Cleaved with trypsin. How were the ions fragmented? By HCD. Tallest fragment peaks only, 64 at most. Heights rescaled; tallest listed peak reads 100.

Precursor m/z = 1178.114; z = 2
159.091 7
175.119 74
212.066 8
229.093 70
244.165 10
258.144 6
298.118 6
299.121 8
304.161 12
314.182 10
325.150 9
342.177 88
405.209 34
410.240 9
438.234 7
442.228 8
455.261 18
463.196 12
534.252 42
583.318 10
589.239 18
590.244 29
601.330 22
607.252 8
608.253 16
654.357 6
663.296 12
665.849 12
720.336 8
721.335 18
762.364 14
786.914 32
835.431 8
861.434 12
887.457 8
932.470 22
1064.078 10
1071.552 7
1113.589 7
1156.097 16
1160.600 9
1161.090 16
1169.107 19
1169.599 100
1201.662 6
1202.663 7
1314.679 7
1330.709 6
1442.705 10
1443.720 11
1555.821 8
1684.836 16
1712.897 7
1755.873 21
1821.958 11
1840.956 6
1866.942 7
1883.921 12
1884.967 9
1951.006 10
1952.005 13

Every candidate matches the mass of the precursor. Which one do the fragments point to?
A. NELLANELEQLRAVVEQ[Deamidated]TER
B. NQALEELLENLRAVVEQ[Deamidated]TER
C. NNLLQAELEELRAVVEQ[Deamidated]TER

Candidate C. Matched b and y ions stand at 12 for A, 12 for B and 21 for C.

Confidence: 0.99
Ion assignments: 175.119 = y1, 212.066 = b2-NH3, 229.093 = b2, 304.161 = y2, 314.182 = a3, 325.150 = b3-NH3, 342.177 = b3, 405.209 = y3, 438.234 = b4-NH3, 442.228 = LQAE internal, 455.261 = b4, 534.252 = y4, 583.318 = b5, 601.330 = y10 2+, 654.357 = b6, 663.296 = y5, 665.849 = y11 2+, 762.364 = y6, 786.914 = y13 2+, 861.434 = y7, 932.470 = y8, 1064.078 = y18 2+, 1071.552 = y9-NH3, 1169.107 = precursor-H2O 2+, 1169.599 = precursor-NH3 2+, 1201.662 = y10, 1202.663 = y10 isotope, 1330.709 = y11, 1442.705 = y12-NH3, 1443.720 = y12-NH3 isotope, 1684.836 = y14-NH3, 1755.873 = y15-NH3, 1821.958 = b16, 1883.921 = y16-NH3, 1951.006 = b17, 1952.005 = b17 isotope